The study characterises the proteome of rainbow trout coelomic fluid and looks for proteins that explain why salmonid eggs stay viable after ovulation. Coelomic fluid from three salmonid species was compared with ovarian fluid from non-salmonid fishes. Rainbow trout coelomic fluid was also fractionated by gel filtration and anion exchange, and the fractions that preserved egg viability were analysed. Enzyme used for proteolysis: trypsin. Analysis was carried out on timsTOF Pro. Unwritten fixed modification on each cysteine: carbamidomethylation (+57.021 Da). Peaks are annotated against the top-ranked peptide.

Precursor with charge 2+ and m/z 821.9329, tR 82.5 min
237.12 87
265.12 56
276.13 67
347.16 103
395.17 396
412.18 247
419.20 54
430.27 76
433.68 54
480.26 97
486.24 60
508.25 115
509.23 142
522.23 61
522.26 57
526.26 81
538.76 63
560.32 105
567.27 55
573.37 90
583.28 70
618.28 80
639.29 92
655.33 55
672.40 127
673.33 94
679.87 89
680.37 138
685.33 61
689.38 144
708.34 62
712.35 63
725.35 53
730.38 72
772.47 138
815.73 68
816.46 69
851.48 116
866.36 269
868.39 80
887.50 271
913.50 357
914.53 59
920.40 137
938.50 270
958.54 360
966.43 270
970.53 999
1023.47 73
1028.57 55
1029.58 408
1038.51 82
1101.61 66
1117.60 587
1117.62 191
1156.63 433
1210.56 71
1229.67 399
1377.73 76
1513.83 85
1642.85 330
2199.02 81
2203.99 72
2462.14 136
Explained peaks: 395.17 [b3-H2O]; 508.25 [b4-H2O]; 526.26 [b4]; 573.37 [y5]; 655.33 [b5-H2O]; 673.33 [b5]; 712.35 [b6-H2O]; 816.46 [y7]; 913.50 [y8]; 970.53 [y9]; 1117.60 [y10]; 1513.83 [y13]; 1642.85 [prec]
Proposed peptide: EPWLFGPENTALIR
Probability correct: 90%
Molecular formula: C77H115N19O21 | Calculated monoisotopic mass: 1641.8515 Da | Mass error: -0.1 ppm | Share of listed intensity explained: 34% | Bond coverage: 6 of 13